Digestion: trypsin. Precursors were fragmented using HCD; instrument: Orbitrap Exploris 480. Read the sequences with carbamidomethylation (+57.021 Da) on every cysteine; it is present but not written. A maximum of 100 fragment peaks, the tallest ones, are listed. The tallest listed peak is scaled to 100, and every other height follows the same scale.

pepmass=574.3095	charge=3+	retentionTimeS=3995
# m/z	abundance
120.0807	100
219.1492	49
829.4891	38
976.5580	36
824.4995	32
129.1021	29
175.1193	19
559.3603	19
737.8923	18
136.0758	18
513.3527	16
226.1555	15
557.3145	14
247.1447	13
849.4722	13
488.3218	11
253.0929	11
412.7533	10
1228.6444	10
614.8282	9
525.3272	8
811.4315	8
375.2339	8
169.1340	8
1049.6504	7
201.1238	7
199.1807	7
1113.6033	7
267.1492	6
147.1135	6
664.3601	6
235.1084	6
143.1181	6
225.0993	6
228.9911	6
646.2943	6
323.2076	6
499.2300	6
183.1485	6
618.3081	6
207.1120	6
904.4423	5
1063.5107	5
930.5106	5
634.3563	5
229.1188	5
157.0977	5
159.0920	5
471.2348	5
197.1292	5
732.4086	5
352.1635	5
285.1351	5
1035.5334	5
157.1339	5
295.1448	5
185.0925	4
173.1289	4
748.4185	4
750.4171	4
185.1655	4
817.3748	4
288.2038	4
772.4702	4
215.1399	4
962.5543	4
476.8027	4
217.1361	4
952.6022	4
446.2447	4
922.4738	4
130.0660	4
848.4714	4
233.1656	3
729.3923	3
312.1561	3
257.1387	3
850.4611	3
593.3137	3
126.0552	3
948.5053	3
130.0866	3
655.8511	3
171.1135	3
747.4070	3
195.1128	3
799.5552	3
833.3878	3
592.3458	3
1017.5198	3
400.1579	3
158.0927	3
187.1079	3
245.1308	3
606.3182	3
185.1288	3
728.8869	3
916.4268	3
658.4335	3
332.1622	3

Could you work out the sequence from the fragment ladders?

Since the precursor at m/z 574.3095 has charge 3+, its neutral mass is 1719.907 Da.

y ladder, starting at 19.018 for water plus a proton, read from the C-terminus:
y1 175.1193: +156.1015 = R
y2 288.2038: +113.0845 = L/I
y3 375.2339: +87.0301 = S
y4 488.3218: +113.0879 = L/I
y5 559.3603: +71.0385 = A
y6 658.4335: +99.0732 = V
y7 772.4702: +114.0367 = N
y8 829.4891: +57.0189 = G
y9 976.5580: +147.0689 = F
y10 1113.6033: +137.0453 = H
y11 1228.6444: +115.0411 = D
Whole peptide (MH+) minus the last y ion: 492.27 = an unread stretch

For the b series, read from the N-terminus and start from a proton (1.007):
b2 247.1447: +246.1374 = a gap that fits F + V (order open)
b? 1063.5107: +816.3660 = an unread stretch

Joining the ladders at b 247.1447 and y 1228.6444: 246.13 = a gap that fits F + V (order open)

From these steps alone: [246.1374 Da][246.13 Da]DHFGNVALSLR. L is written for L/I.

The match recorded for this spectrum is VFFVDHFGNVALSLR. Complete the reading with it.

246.1374 Da is VF, whose residues add up to 246.137.
246.13 Da is FV, whose residues add up to 246.137.
Total: 1719.910 Da calculated, 1719.907 Da from the precursor.

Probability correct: 99%
Fragment ions:
  175.1193 y1
  288.2038 y2
  375.2339 y3
  488.3218 y4
  559.3603 y5
  658.4335 y6
  772.4702 y7
  829.4891 y8
  976.5580 y9
  1113.6033 y10
  557.3145 y10++
  1228.6444 y11
  614.8282 y11++
  664.3601 y12++
  737.8923 y13++
  811.4315 y14++
  247.1447 b2
  1063.5107 b9
  158.0927 y1-NH3
  606.3182 y11-NH3++
  655.8511 y12-NH3++
  728.8869 y13-H2O++
  729.3923 y13-NH3++
  219.1492 a2
  143.1181 int(VA-CO)
  157.1339 int(AL-CO)
  171.1135 int(VA)
  173.1289 int(LS-CO)
  185.1288 int(AL)
  201.1238 int(LS)
  225.0993 int(DH-CO)
  253.0929 int(DH)
  257.1387 int(HF-CO)
  267.1492 int(FF-CO)
  285.1351 int(HF)
  295.1448 int(FF)
  352.1635 int(VDH)
  499.2300 int(FVDH)
  120.0807 Imm-F